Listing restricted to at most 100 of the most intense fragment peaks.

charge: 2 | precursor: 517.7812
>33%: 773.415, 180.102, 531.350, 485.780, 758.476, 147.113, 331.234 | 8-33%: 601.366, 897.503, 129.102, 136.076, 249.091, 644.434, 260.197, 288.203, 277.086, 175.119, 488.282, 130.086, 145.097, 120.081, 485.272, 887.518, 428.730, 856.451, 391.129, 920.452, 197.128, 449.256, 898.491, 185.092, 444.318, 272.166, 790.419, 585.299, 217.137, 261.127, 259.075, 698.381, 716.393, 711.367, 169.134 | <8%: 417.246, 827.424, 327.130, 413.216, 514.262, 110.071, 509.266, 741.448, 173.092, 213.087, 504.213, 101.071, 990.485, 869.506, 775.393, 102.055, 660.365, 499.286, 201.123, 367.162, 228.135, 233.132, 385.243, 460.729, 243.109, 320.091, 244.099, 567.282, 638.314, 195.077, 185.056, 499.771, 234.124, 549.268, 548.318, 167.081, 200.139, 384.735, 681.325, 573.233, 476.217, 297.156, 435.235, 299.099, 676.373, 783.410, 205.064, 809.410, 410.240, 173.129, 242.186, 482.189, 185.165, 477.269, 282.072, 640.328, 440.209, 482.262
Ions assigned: 147.113 is y1, 260.197 is y2, 331.234 is y3, 444.318 is y4, 531.350 is y5, 644.434 is y6, 758.476 is y7, 887.518 is y8, 277.086 is b2, 391.129 is b3, 504.213 is b4, 129.102 is y1-H2O, 130.086 is y1-NH3, 242.186 is y2-H2O, 741.448 is y7-NH3, 869.506 is y8-H2O, 213.087 is b2-CH4SO, 259.075 is b2-H2O, 327.130 is b3-CH4SO, 573.233 is b5-H2O, 640.328 is b6-CH4SO, 711.367 is b7-CH4SO, 249.091 is a2, 476.217 is a4, 485.780 is p-CH4SO^2, 509.266 is p-NH3^2, 385.243 is int. ISIA, 102.055 is immonium E
Hits:
1) M(ox)ENISIALK [99%]
Precursor mass error: +0.1 ppm
Explained intensity: 38%
Precursor neutral mass: 1033.548 Da
Residues whose order the peaks leave open: none

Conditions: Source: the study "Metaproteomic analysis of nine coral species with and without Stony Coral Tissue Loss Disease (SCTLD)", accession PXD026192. Conditions of this sample: organism: Meandrina meandrites; material: coral nubbin (tissue with skeleton). Proteolysis: trypsin. What were the spectra measured on? Orbitrap Fusion Lumos.